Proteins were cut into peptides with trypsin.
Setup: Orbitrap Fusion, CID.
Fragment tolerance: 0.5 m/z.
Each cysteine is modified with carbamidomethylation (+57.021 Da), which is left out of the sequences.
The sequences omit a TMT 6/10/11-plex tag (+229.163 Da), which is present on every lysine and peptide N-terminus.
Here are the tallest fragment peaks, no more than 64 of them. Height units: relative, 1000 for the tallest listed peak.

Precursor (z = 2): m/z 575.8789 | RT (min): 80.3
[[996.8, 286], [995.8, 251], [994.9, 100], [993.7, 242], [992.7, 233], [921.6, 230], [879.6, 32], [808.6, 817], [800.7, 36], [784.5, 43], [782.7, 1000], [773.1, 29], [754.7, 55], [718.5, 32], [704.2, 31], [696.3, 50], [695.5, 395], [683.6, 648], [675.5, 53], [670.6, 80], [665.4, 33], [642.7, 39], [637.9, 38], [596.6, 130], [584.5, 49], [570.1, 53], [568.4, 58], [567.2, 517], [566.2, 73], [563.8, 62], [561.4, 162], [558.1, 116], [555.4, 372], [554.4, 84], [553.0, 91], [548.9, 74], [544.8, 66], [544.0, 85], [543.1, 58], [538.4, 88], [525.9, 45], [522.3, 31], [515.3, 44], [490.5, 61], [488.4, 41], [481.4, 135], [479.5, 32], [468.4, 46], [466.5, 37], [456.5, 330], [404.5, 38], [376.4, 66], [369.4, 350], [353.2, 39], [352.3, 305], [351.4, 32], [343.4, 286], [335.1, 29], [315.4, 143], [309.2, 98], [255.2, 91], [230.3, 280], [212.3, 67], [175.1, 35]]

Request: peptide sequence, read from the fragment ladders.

At charge 2+, a precursor m/z of 575.8789 gives a neutral mass of 1149.743 Da.

y fragments, read from the C-terminus, starting with one water and one proton (19.018):
y1 175.1: +156.1 = R
y3 369.4: +194.3 = a gap (could be G + H, or P + P, in either order)
y4 468.4: +99.0 = V
y5 596.6: +128.2 = Q
y6 695.5: +98.9 = V
y7 808.6: +113.1 = L/I
Step from the last y ion to MH+: 342.2 = L/I with the terminal +229.16

b series read N-terminus first; origin at a proton (1.007):
b1 343.4: +342.4 = L/I with the terminal +229.16
b2 456.5: +113.1 = L/I
b3 555.4: +98.9 = V
b4 683.6: +128.2 = Q
b5 782.7: +99.1 = V
b6 879.6: +96.9 = P
Spacing between the final b ion and MH+ minus water: 253.1 = a gap (could be P + R, in either order)

Between the cleavages of b 879.6 and y 175.1, by the precursor mass: 97.1 = P

ILVQVPPR, calculated mass 1149.744 Da, is the peptide that was matched. These steps cannot tell L from I.

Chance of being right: 99%
Fragment matches: 175.1: y1, 255.2: y2-NH3, 315.4: a1, 343.4: b1, 351.4: y3-H2O, 352.3: y3-NH3, 353.2: y3-NH3 iso1, 369.4: y3, 456.5: b2, 468.4: y4, 555.4: b3, 567.2: precursor-H2O 2+, 596.6: y5, 683.6: b4, 695.5: y6, 754.7: a5, 782.7: b5, 808.6: y7, 879.6: b6